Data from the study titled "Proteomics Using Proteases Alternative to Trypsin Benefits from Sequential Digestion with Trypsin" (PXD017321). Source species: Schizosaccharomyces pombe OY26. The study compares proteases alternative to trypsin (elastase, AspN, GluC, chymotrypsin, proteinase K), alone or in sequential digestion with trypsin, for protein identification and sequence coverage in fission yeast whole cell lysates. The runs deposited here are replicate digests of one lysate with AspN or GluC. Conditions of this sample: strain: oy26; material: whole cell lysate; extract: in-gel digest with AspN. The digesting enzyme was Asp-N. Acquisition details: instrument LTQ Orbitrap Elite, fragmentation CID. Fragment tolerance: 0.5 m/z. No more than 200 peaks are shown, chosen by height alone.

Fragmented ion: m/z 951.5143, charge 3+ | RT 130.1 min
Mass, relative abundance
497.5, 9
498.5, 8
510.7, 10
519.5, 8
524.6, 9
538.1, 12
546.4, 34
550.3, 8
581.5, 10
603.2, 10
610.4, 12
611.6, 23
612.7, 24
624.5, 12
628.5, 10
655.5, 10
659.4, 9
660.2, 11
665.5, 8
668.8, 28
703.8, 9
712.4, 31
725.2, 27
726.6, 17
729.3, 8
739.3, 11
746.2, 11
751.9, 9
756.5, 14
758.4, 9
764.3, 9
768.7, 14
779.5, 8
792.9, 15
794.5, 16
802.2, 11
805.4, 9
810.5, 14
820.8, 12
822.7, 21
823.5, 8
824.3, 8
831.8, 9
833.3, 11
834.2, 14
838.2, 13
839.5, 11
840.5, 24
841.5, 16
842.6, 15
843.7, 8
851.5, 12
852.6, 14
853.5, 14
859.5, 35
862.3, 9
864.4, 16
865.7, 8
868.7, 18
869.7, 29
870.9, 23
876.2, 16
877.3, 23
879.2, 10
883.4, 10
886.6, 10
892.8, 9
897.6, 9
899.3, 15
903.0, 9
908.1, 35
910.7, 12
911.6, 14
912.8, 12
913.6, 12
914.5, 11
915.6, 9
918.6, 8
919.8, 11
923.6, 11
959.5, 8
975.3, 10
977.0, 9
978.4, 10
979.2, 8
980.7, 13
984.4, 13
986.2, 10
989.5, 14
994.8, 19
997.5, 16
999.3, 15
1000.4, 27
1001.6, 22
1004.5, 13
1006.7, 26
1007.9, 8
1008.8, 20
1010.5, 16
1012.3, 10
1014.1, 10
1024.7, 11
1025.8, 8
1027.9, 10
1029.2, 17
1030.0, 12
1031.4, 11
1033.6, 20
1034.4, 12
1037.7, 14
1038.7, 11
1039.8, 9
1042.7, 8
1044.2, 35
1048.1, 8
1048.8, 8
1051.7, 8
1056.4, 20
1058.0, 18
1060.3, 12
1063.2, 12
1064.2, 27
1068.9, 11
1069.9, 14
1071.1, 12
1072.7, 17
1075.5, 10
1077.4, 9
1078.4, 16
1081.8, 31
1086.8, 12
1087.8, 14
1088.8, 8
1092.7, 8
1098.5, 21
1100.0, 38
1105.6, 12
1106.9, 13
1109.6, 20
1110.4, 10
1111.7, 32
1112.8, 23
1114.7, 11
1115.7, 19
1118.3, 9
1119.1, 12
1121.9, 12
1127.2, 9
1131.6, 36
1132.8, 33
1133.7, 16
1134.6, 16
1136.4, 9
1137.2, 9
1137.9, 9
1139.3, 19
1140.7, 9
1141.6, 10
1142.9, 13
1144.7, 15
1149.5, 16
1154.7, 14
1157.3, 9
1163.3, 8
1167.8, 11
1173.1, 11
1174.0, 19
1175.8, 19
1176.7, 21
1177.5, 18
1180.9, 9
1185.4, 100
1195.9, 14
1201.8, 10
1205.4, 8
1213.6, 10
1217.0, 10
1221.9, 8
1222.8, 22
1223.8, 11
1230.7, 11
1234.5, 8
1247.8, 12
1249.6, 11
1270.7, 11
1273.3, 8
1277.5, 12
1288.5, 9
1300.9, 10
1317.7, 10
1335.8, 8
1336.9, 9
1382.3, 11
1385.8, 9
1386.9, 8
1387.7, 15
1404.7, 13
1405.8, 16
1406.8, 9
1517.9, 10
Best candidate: DIAGKGLANPTALLLSSVMMLKHMNLN
Est. probability: 99%
Alternative assignments: none
Molecular formula: C124H214N34O36S3; Calculated mass: 2851.5122 Da; Precursor error: +3.1 ppm; Intensity explained: 13%; Bond coverage: 13 of 26; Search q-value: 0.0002; Protein: Isocitrate dehydrogenase [NAD] subunit 2, mitochondrial (idh2, Q9USP8); Position in protein: 310-336; Precursor neutral mass: 2851.521 Da
Annotated peaks: [(725.2, "b(15)++"), (756.5, "y(6)"), (768.7, "b(16)++"), (840.5, "b(9)"), (841.5, "b(9) iso1"), (908.1, "y(16)++"), (1000.4, "y(8)"), (1064.2, "y(19)++"), (1092.7, "b(12)-NH3"), (1100.0, "y(20)++"), (1109.6, "b(12)"), (1110.4, "b(12) iso1"), (1131.6, "y(9)"), (1222.8, "b(13)"), (1223.8, "b(13) iso1"), (1230.7, "y(10)"), (1317.7, "y(11)"), (1335.8, "b(14)"), (1404.7, "y(12)")]